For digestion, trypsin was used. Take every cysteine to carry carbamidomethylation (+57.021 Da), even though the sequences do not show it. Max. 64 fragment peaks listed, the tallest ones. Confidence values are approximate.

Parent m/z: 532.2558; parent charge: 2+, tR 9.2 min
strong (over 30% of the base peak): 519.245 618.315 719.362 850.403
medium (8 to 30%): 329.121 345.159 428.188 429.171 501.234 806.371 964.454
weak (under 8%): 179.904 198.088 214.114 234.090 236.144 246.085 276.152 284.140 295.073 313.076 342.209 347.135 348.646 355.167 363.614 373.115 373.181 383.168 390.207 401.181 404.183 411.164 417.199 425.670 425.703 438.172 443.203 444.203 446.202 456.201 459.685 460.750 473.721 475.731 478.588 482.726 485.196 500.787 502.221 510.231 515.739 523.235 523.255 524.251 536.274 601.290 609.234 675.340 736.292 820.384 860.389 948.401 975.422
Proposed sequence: VNMTVENTR (99%)
Mods: none
Chemical formula: C42H74N14O16S
Theoretical neutral mass: 1062.5128 Da
Share of listed intensity explained: 73%
Identified fragments: 390.207 y3, 519.245 y4, 618.315 y5, 719.362 y6, 850.403 y7, 425.703 y7++, 964.454 y8, 482.726 y8++, 214.114 b2, 345.159 b3, 446.202 b4, 373.181 y3-NH3, 501.234 y4-H2O, 502.221 y4-NH3, 601.290 y5-NH3, 473.721 y8-H2O++, 428.188 b4-H2O, 523.255 precursor-H2O++, 347.135 int. NMT, 444.203 int. TVEN